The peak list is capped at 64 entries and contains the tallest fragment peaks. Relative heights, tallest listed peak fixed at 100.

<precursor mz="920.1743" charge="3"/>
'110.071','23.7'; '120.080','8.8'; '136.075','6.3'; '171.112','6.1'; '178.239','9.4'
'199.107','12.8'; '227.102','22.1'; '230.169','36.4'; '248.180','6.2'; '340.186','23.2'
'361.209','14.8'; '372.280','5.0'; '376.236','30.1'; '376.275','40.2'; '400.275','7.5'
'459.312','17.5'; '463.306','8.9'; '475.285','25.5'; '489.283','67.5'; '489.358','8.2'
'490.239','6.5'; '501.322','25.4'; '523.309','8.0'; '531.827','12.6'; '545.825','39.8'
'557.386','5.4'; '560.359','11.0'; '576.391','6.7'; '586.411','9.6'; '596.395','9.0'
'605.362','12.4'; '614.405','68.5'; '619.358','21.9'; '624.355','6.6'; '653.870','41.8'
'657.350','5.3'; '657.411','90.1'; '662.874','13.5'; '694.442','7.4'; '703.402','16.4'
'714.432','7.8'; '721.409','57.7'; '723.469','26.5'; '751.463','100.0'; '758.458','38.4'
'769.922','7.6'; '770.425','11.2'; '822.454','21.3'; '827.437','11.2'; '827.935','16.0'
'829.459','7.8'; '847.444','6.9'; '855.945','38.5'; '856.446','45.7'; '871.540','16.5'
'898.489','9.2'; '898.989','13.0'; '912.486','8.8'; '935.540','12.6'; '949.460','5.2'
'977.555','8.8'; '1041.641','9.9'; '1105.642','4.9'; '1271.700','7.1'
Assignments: 376.28 y1, 523.31 y2, 624.36 y3, 721.41 y4, 361.21 y4++, 822.45 y5, 935.54 y6, 1105.64 y8, 400.28 b2, 501.32 b3, 614.41 b4, 751.46 b5, 376.24 b5++, 977.56 b7, 489.28 b7++, 545.83 b8++, 619.36 b9++, 662.87 b10++, 769.92 b12++, 827.44 b13++, 855.95 b14++, 912.49 b15++, 459.31 y2-CH4SO, 560.36 y3-CH4SO, 657.41 y4-CH4SO, 703.40 y4-H2O, 758.46 y5-CH4SO, 871.54 y6-CH4SO, 1041.64 y8-CH4SO, 1271.70 y10-CH4SO, 596.40 b4-H2O, 653.87 b10-H2O++, 372.28 a2, 586.41 a4, 723.47 a5, 171.11 int. GL, 199.11 int. TP, 227.10 int. PE, 340.19 int. PEL, 110.07 H immonium, 120.08 F immonium, 230.17 tag ion, 770.43 b12++ M+1, 827.94 b13++ M+1, 856.45 b14++ M+1
What it could be:
* [+229.1629]-GITLHPELFSVDN[+0.9840]GLLTPTM[+15.9949]K[+229.1629]	secure
Modified residues: a TMT 6/10/11-plex tag on the N-terminus, deamidation on N13, oxidation on M20 and a TMT 6/10/11-plex tag on K21
Chemical formula: C119[13C]8H206N26[15N]2O37S
Monoisotopic mass: 2757.5028 Da
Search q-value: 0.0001
Measured neutral mass: 2757.501 Da

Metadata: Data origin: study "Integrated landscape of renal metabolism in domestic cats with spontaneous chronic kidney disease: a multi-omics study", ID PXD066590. Organism(s): Felis catus. Sample conditions: material: kidney cortex. Peptides were generated by digestion with trypsin. Tandem mass spectra were obtained on Orbitrap Fusion Lumos.